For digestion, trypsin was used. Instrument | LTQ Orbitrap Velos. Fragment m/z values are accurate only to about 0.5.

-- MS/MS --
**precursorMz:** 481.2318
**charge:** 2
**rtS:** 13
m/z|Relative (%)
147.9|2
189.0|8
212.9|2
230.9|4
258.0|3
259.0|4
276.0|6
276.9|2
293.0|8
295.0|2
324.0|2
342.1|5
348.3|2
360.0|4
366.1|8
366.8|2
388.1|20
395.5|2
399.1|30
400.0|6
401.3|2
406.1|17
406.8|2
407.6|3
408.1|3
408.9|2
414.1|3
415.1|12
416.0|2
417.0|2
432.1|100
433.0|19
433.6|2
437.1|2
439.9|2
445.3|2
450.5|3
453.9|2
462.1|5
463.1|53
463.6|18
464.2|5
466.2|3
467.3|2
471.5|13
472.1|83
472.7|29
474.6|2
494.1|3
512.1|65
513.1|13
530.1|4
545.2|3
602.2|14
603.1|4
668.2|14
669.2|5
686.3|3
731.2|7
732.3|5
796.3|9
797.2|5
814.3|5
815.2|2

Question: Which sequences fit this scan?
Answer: ETEGLRQE
Estimated probability: 99%

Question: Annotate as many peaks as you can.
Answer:
147.9 → y1+
276.0 → y2+
432.1 → y3+
545.2 → y4+
602.2 → y5+
731.2 → y6+
366.1 → y6++
230.9 → b2+
360.0 → b3+
417.0 → b4+
530.1 → b5+
686.3 → b6+
258.0 → y2-H2O+
259.0 → y2-NH3+
414.1 → y3-H2O+
415.1 → y3-NH3+
342.1 → b3-H2O+
399.1 → b4-H2O+
512.1 → b5-H2O+
668.2 → b6-H2O+
796.3 → b7-H2O+
472.1 → precursor-H2O++
400.0 → b4-H2O+ iso1
416.0 → y3-NH3+ iso1
433.0 → y3+ iso1
513.1 → b5-H2O+ iso1
603.1 → y5+ iso1

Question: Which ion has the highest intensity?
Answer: The identity of the m/z 432.1 peak is y3+: the last 3 residues (RQE), charge 1+.

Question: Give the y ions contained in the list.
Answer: y1, y2, y3, y4, y5 and y6.